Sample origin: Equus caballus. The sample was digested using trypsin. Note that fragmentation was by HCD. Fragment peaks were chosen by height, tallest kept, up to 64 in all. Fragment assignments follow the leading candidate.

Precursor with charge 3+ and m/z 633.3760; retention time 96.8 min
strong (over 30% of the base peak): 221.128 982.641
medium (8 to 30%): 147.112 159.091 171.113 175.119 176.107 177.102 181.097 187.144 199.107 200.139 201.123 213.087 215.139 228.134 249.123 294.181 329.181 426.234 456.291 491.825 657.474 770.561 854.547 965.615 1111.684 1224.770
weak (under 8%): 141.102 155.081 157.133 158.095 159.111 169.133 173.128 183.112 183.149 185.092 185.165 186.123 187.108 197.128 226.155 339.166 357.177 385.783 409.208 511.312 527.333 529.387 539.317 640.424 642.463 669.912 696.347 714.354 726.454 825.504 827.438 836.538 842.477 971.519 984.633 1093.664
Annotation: {"y1 +K": 147.112, "y3++ +LL": 187.144, "y4 +R": 529.387, "y5 +K": 657.474, "y6 +I": 770.561, "y6++": 385.783, "y8 +PD": 982.641, "y8++": 491.825, "y9 +E": 1111.684, "y10 +I": 1224.770, "y11++ +N": 669.912, "y12++ +I": 726.454, "y14++ +PT": 825.504, "b2 +TF": 249.123, "y8-NH3": 965.615, "y9-H2O": 1093.664, "a2": 221.128, "int(PT-CO)": 171.113, "int(PT-H2O)": 181.097, "int(PD-CO)": 185.092, "int(TI-H2O)": 197.128, "int(PT)": 199.107, "int(IN-CO)": 200.139, "int(PD)": 213.087, "int(TI)": 215.139, "int(IN)": 228.134, "int(TIN)": 329.181, "int(NIE-H2O)": 339.166, "int(NIE)": 357.177, "int(PTIN)": 426.234, "int(PTINI)": 539.317}
Top candidate: TFPTINIEPDIKRLLK
ID confidence: almost certain
Modified residues: none
Molecular formula: C88H148N22O24
Calculated mass: 1897.1037 Da
Mass error: +1.3 ppm
Intensity explained: 69%
Bonds covered: 11 of 15
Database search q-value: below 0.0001
Taxon: Equus caballus
Order not fixed by the main ion series: T1-F2, P3-T4, P9-D10